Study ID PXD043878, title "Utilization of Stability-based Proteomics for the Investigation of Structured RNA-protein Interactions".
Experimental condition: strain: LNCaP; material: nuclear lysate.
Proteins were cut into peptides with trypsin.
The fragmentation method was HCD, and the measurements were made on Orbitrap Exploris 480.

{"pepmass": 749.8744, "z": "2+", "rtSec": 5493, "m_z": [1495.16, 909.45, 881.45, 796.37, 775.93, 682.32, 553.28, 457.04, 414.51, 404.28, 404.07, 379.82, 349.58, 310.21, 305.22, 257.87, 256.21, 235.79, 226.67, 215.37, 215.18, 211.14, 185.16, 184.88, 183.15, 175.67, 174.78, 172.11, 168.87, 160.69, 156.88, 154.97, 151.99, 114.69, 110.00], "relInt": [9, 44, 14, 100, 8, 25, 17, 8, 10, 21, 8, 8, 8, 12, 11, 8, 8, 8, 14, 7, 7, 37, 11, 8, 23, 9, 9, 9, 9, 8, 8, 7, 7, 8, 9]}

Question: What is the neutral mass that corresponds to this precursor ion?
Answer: 1497.734 Da, which is the difference m/z − 1.00728 multiplied by 2.

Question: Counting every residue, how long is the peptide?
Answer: Residues: 10.

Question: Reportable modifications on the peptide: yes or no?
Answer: Yes, modified as follows: a TMTpro tag on the N-terminus, methylthio (MMTS) blocking on C2 and methylthio (MMTS) blocking on C10.

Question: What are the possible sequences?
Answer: [TMTpro]-VC[Methylthio]ENIPIVLC[Methylthio] (98%)

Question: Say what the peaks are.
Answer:
* 183.15 = internal IP-CO
* 211.14 = internal IP
* 305.22 = cleaved tag
* 310.21 = internal PIV
* 404.28 = b(1)
* 553.28 = b(2)
* 682.32 = b(3)
* 796.37 = b(4)
* 881.45 = a(5)
* 909.45 = b(5)

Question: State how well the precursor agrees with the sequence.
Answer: The theoretical value, m/z 749.8767, yields a relative error of -3.1 ppm.

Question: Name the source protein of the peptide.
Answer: GTP-binding nuclear protein Ran (RAN, P62826), residues 111 to 120.

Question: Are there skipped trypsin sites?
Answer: No missed cleavages.

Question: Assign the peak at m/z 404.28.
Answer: m/z 404.28 is labelled b(1), which refers to the first residue (V), charge 1+.